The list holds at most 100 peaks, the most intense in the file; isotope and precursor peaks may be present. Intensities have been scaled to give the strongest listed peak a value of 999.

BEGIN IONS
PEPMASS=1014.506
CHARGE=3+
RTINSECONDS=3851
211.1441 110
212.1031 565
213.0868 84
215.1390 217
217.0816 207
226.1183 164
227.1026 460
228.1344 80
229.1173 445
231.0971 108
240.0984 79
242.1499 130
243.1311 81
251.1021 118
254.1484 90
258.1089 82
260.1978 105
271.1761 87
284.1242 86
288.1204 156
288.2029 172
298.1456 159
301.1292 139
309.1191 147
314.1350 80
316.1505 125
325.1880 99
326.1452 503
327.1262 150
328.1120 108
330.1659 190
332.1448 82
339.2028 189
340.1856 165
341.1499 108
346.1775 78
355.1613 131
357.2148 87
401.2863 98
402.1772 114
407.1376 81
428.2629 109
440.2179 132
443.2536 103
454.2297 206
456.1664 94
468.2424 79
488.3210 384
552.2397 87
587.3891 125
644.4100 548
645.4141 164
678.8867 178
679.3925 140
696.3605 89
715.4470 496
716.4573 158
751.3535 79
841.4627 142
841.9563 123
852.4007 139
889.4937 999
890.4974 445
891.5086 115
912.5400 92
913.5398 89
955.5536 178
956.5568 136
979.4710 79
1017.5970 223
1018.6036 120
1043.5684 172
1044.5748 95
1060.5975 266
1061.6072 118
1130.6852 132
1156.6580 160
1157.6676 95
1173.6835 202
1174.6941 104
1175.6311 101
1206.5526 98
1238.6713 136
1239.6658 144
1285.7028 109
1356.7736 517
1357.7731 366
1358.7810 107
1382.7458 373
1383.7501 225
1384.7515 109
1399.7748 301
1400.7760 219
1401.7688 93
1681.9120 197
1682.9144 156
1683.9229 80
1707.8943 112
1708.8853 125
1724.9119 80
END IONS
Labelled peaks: 288.2029 = y2 | 401.2863 = y3 | 488.3210 = y4 | 587.3891 = y5 | 644.4100 = y6 | 715.4470 = y7 | 1060.5975 = y9 | 1173.6835 = y10 | 1399.7748 = y12 | 1724.9119 = y15 | 229.1173 = b2 | 316.1505 = b3 | 271.1761 = y2-NH3 | 1043.5684 = y9-NH3 | 1156.6580 = y10-NH3 | 1285.7028 = y11-NH3 | 1382.7458 = y12-NH3 | 1707.8943 = y15-NH3 | 228.1344 = int AGV | 240.0984 = int EAG-H2O | 242.1499 = int AGL | 258.1089 = int EAG | 288.1204 = int SEA | 314.1350 = int TET-H2O | 326.1452 = int NPN | 332.1448 = int TET | 340.1856 = int PEL | 357.2148 = int GVSL | 402.1772 = int TWN | 454.2297 = int NPEL | 552.2397 = int PNNPE | 645.4141 = y6 iso1 | 1044.5748 = y9-NH3 iso1 | 1061.6072 = y9 iso1 | 1157.6676 = y10-NH3 iso1 | 1174.6941 = y10 iso1 | 1383.7501 = y12-NH3 iso1 | 1384.7515 = y12-NH3 iso2 | 1400.7760 = y12 iso1 | 1401.7688 = y12 iso2 | 1708.8853 = y15-NH3 iso1
Match: VESEAGLTETWNPNNPELK[Carbamidomethyl]C[Carbamidomethyl]AGVSLIR (confidence 0.40); else other (confidence 0.60)
Neutral mass: 3040.496 Da

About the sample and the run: The proteins had been digested by trypsin. Fragment ions were generated by HCD.